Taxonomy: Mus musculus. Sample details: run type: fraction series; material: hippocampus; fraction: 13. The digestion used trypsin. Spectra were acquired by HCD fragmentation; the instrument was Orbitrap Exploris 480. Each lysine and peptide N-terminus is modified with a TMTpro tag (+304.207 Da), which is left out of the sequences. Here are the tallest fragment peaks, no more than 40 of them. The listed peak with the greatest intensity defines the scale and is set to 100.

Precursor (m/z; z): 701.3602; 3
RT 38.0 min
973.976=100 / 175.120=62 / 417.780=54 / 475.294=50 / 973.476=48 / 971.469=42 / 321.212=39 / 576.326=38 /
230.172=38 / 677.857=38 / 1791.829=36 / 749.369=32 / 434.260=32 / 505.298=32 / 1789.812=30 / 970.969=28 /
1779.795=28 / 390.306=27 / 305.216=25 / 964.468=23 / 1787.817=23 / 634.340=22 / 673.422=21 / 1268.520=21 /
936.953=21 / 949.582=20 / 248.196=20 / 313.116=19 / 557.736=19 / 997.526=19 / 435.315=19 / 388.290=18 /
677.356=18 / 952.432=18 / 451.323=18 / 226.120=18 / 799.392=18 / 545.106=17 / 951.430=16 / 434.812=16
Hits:
* EAEDSDSDDNIKR, 0.99
Formula: C73[13C]14H142N20[15N]4O35 | Monoisotopic mass: 2101.0421 Da | Error: +7.9 ppm | Matched intensity: 39% | Bonds covered: 8 of 12 | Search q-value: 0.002 | Protein's organism: Mus musculus | Precursor neutral mass: 2101.059 Da | Residues whose order the peaks leave open: S5-D6, S7-D8, N10-K12
Peak annotations: 175.120: y1, 417.780: y4(2+), 475.294: y5(2+), 576.326: y7(2+), 749.369: b4, 434.260: b1, 505.298: b2, 305.216: cleaved tag, 634.340: b3, 1268.520: b9, 949.582: y5, 677.356: y9(2+), 952.432: b6 iso1, 799.392: y11(2+), 951.430: b6